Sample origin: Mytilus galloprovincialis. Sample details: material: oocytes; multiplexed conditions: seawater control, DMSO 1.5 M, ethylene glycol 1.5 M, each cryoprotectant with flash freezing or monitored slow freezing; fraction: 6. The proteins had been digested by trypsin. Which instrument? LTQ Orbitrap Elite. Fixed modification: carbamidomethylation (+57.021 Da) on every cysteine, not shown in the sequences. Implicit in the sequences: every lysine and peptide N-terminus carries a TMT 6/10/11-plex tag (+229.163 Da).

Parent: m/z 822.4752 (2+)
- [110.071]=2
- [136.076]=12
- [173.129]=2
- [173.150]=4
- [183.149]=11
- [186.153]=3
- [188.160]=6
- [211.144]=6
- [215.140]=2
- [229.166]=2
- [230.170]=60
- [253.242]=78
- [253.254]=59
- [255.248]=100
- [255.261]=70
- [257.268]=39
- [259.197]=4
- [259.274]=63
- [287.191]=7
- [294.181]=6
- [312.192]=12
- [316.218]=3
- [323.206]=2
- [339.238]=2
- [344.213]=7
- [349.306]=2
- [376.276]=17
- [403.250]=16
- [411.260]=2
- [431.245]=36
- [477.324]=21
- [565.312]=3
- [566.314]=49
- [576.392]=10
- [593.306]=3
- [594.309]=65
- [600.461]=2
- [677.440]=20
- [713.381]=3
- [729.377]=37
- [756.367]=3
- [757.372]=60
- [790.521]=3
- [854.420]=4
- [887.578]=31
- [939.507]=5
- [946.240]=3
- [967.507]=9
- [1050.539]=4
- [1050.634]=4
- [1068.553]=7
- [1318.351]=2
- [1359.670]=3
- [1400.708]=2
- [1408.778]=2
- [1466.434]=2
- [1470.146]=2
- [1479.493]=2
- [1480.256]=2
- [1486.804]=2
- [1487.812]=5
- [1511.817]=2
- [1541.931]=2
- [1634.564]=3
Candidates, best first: {"GGSYYPITVTK": "99%"}
Molecular formula: C71[13C]8H124N14[15N]2O21
Calculated monoisotopic mass: 1642.9336 Da
Intensity explained: 50%
Bonds covered: 10 of 10
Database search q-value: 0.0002
Protein: methylcrotonoyl-CoA carboxylase (MGAL_10B089608, A0A8B6HAN5)
Residues: 144-154
Organism: Mytilus galloprovincialis
Observed mass: 1642.936 Da
Ions assigned: 136.076 imm. Y; 230.170 tag ion; 259.197 a(1)+; 287.191 b(1)+; 294.181 int. PIT-H2O; 312.192 int. PIT; 316.218 a(2)+; 344.213 b(2)+; 376.276 y(1)+; 403.250 a(3)+; 411.260 int. PITV; 431.245 b(3)+; 477.324 y(2)+; 566.314 a(4)+; 576.392 y(3)+; 594.309 b(4)+; 677.440 y(4)+; 729.377 a(5)+; 757.372 b(5)+; 790.521 y(5)+; 854.420 b(6)+; 887.578 y(6)+; 967.507 b(7)+; 1050.539 b(8)-H2O+; 1050.634 y(7)+; 1068.553 b(8)+